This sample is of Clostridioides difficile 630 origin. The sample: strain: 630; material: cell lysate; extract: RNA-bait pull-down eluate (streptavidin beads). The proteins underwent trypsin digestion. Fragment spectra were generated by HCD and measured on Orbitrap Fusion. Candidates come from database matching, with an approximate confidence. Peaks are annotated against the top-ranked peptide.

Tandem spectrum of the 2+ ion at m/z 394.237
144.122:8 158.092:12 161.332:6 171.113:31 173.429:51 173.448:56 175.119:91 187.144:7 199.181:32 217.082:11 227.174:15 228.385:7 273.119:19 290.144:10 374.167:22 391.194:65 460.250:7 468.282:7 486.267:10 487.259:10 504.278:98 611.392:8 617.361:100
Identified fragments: 175.119 (y1+ +R); 290.144 (y2+ +D); 391.194 (y3+ +T); 504.278 (y4+ +L); 617.361 (y5+ +L); 171.113 (b2+ +GI); 158.092 (y1-NH3+); 273.119 (y2-NH3+); 374.167 (y3-NH3+); 486.267 (y4-H2O+); 199.181 (int IL-CO); 217.082 (int TD); 227.174 (int IL)
Candidate sequences:
* GILLTDR, secure
Calculated monoisotopic mass: 786.4600 Da | Intensity explained: 75% | Bond coverage: 5 of 6 | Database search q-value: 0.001 | Protein match: Electron transfer flavoprotein small subunit (etfB3, Q18AQ6) | Measured neutral mass: 786.459 Da | Stretches of unproven order: G1-I2